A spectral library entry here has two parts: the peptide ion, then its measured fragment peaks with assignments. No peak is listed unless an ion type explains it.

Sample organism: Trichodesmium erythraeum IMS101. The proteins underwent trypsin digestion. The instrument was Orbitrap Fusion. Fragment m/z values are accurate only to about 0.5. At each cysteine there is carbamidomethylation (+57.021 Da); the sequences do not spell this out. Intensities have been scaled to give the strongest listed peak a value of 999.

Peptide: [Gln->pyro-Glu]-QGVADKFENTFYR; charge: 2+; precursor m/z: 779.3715
135.98	430	imm(Y)
169.09	346	b2
175.14	535	y1
339.10	249	b4
426.11	247	a5
454.01	274	b5
488.96	320	y7^2
565.24	262	b6-NH3
700.32	999	y5
701.31	526	y5 13C
812.33	406	y6-NH3
829.19	904	y6
830.32	470	y6 13C
976.29	897	y7
977.31	477	y7 13C
1104.49	419	y8
Estimated confidence: near certain

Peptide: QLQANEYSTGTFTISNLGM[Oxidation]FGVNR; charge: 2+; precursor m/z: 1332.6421
242.03	304	b2
271.99	415	y2-NH3
288.97	287	y2
352.07	721	b3-H2O
424.19	499	b4-NH3
427.13	535	y4-H2O
445.18	577	y4
538.18	370	b5-NH3
592.10	505	y5
666.16	242	b6-H2O
667.15	999	b6-NH3
796.29	382	y7
909.29	271	y8
917.33	373	b8-NH3
1006.38	354	y9-NH3
1055.57	312	y19^2
1092.43	301	b10
1110.63	850	y10
1730.70	390	y16
Estimated confidence: near certain

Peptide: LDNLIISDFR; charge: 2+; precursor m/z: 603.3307
157.04	60	y1-H2O
175.03	122	y1
201.05	182	a2
229.06	192	b2
305.09	78	y2-NH3
315.10	49	a3
322.10	999	y2
325.04	50	b3-H2O
343.07	517	b3
428.16	286	a4
437.14	112	y3
456.13	105	b4
507.16	75	y4-NH3
524.22	280	y4
525.23	114	y4 13C
552.21	46	b5-NH3
620.21	53	y5-NH3
637.23	755	y5
750.32	744	y6
751.35	350	y6 13C
863.39	109	y7
977.41	238	y8
978.41	100	y8 13C
1092.51	80	y9
1093.43	67	y9 13C
Estimated confidence: near certain